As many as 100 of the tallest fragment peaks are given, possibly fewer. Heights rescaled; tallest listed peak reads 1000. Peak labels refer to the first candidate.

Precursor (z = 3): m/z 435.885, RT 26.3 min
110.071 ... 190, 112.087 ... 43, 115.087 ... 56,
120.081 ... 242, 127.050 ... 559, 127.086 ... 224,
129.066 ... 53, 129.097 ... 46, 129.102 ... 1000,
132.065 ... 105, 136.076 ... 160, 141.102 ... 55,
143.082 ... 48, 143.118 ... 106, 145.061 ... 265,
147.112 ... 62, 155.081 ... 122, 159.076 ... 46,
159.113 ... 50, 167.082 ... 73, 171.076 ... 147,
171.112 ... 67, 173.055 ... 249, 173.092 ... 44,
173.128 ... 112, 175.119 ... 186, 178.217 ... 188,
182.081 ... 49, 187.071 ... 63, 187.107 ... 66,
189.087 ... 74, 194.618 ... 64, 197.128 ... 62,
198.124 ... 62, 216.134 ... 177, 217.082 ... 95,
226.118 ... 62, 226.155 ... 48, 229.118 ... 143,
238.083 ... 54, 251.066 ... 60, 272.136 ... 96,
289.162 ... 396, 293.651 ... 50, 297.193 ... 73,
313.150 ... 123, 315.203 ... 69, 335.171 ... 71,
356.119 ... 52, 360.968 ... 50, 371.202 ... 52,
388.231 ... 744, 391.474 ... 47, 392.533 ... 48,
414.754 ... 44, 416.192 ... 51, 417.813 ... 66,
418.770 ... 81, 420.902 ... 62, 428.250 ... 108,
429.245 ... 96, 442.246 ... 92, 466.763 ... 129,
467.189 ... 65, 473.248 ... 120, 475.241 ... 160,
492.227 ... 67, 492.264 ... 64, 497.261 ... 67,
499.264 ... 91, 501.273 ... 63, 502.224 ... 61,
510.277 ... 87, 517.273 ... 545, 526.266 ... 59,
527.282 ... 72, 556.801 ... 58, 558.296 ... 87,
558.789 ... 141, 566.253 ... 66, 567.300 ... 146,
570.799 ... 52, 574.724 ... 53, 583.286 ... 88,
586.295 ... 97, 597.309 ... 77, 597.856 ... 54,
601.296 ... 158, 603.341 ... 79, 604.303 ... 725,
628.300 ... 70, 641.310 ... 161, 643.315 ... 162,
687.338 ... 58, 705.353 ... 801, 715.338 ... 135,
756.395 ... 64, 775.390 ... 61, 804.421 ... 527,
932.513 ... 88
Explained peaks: y1 = 175.12, y2 = 289.16, y3 = 388.23, y3^2+ = 194.62, y4 = 517.27, y5 = 604.30, y6 = 705.35, y7 = 804.42, y8 = 932.51, y8^2+ = 466.76, y9^2+ = 510.28, y10^2+ = 567.30, b2 = 173.06, b5 = 502.22, b6 = 601.30, y2-NH3 = 272.14, y3-NH3 = 371.20, y4-H2O = 499.26, y5-H2O = 586.30, y5-H2O^2+ = 293.65, y6-H2O = 687.34, y9-H2O^2+ = 501.27, y10-H2O^2+ = 558.30, y10-NH3^2+ = 558.79, b4-H2O = 356.12, b6-H2O = 583.29, a2 = 145.06, internal-TS-H2O = 171.08, internal-TS = 189.09, internal-SK-H2O = 198.12, internal-SK = 216.13, internal-SE = 217.08, internal-EV = 229.12, internal-SKV-H2O = 297.19, internal-SKV = 315.20, internal-NSKV = 429.25, imm R-NH3 = 112.09
Peptide: GDNSKVTSEVNR
Probability: 99%
Close rivals: n/a
Elemental formula: C51H88N18O22; Explained intensity: 51%; Bonds covered: 10 of 11; Protein match: Flotillin-2 (FLOT2, Q14254); Position in protein: 386-397; Precursor neutral mass: 1304.633 Da

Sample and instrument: Sample organism: Homo sapiens. Recorded for this sample: extract: HLA-I bound peptides (immunoprecipitation). Enzyme: none (no digestion step). Run on Orbitrap Fusion Lumos, fragmented with HCD.